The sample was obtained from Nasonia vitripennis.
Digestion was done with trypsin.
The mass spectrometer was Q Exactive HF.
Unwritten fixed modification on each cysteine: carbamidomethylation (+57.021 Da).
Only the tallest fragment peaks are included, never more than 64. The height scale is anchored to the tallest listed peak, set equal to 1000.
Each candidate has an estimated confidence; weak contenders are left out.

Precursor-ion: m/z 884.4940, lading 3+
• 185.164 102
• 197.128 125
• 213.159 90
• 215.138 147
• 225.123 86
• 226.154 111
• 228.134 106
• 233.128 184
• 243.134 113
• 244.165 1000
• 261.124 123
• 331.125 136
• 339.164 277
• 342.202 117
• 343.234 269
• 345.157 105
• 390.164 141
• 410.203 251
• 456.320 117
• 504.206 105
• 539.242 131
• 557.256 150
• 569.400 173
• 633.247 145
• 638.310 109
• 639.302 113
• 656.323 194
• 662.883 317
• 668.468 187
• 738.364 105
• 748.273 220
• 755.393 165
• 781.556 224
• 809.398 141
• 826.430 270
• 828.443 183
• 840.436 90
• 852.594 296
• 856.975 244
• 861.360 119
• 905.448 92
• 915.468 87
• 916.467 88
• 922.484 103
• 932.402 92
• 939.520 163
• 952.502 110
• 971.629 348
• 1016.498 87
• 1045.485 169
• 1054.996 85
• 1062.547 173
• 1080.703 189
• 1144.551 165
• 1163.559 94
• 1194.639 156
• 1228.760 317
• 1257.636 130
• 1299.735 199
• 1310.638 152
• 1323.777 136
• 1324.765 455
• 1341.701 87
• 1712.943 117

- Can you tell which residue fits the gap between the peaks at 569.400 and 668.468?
  Difference 99.068, in line with valine (V) (residue mass 99.068).

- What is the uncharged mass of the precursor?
  2650.460 Da = 3 × (m/z − 1.00728).

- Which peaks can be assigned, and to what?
  185.164 (LV-28 internal); 197.128 (VP internal); 213.159 (LV internal); 215.138 (a2); 225.123 (b2-18); 226.154 (y2-18); 228.134 (LN internal); 233.128 (PY-28 internal); 243.134 (b2); 244.165 (y2); 261.124 (PY internal); 339.164 (b3-18); 343.234 (y3); 390.164 (PYE internal); 410.203 (b4-18); 456.320 (y4); 504.206 (PYEN internal); 539.242 (b5-18); 557.256 (b5); 569.400 (y5); 633.247 (PYENE internal); 638.310 (b6-18); 639.302 (b6-17); 656.323 (b6); 668.468 (y6); 738.364 (b7-17); 748.273 (PYENED internal); 755.393 (b7); 781.556 (y7); 809.398 (b8-17); 826.430 (b8); 852.594 (y8); 856.975 (y15^2); 922.484 (b9-17); 939.520 (b9); 1080.703 (y10); 1323.777 (y12); 1712.943 (y15)

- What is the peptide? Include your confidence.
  {"ELNAEVVALPYENEDLALVIIVPK": "very high, 99%"}

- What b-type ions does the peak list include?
  b2, b5, b6, b7, b8 and b9.